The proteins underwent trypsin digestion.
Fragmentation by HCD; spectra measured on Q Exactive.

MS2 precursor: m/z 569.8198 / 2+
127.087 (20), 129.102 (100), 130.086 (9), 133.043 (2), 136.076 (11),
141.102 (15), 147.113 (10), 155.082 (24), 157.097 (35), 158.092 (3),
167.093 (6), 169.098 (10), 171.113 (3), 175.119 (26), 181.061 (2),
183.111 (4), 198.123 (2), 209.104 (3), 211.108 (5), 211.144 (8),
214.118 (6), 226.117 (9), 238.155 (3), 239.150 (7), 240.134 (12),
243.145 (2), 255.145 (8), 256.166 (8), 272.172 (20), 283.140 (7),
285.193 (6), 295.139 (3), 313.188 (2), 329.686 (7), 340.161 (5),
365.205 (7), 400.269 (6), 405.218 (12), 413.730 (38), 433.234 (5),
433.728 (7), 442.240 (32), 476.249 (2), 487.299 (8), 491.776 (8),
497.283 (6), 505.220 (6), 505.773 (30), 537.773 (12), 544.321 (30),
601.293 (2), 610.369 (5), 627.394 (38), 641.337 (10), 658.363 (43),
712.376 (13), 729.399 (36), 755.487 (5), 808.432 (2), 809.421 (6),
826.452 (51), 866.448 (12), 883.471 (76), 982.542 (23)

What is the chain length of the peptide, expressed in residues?
The peptide has 12 residues.

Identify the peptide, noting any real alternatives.
GVVGPANGSKPR (prob. 0.99)

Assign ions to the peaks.
- 127.087: int GP-CO
- 129.102: a2
- 141.102: int PA-CO
- 155.082: int GP
- 157.097: b2
- 158.092: y1-NH3
- 169.098: int PA
- 175.119: y1
- 226.117: int GPA
- 238.155: b3-H2O
- 255.145: y2-NH3
- 256.166: b3
- 272.172: y2
- 283.140: int PAN
- 285.193: a4
- 313.188: b4
- 329.686: y6++
- 340.161: int GPAN
- 365.205: y7++
- 400.269: y3
- 405.218: y8-NH3++
- 413.730: y8++
- 433.234: y9-H2O++
- 433.728: y9-NH3++
- 442.240: y9++
- 487.299: y4
- 491.776: y10++
- 544.321: y5
- 641.337: y6-NH3
- 658.363: y6
- 712.376: y7-NH3
- 729.399: y7
- 809.421: y8-NH3
- 826.452: y8
- 866.448: y9-NH3
- 883.471: y9
- 982.542: y10

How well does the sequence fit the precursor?
We calculate m/z 569.8200, so the error is -0.4 ppm.

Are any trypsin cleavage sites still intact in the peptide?
Missed sites: 0.

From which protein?
FtsK/SpoIIIE family protein (TDE_0173, Q73RB8), residues 829 to 840.

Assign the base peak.
At m/z 129.102: a2, corresponding to the first 2 residues (GV), charge 1+, minus CO.